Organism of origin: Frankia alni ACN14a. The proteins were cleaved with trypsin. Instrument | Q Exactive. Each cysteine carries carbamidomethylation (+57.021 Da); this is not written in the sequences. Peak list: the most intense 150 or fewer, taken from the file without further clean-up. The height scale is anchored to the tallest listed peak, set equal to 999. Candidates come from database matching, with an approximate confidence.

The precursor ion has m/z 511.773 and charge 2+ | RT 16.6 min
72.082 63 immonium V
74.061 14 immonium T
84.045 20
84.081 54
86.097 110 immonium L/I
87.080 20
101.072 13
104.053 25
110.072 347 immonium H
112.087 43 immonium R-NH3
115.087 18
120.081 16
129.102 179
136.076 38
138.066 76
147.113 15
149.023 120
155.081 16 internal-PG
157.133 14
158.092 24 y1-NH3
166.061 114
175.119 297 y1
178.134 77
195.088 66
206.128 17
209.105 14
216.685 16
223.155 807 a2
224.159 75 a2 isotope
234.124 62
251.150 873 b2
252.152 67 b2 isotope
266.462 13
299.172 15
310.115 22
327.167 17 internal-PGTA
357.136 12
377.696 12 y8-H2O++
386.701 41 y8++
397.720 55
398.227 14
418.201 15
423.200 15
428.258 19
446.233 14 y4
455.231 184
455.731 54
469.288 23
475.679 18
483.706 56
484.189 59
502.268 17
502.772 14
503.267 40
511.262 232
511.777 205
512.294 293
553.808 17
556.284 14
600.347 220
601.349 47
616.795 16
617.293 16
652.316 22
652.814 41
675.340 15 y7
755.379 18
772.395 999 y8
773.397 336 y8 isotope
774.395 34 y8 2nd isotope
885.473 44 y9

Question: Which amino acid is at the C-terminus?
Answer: Arginine [R].

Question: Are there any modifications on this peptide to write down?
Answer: No reportable modification.

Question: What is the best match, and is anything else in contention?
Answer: HLPGTAVGDR
Estimated probability: 99%

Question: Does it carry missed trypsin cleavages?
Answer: No missed sites.

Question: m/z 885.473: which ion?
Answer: The peak at m/z 885.473 comes from y9, that is, the last 9 residues (LPGTAVGDR), charge 1+.

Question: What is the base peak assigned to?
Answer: The identity of the m/z 772.395 peak is y8: the last 8 residues (PGTAVGDR), charge 1+.

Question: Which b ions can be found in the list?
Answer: b2.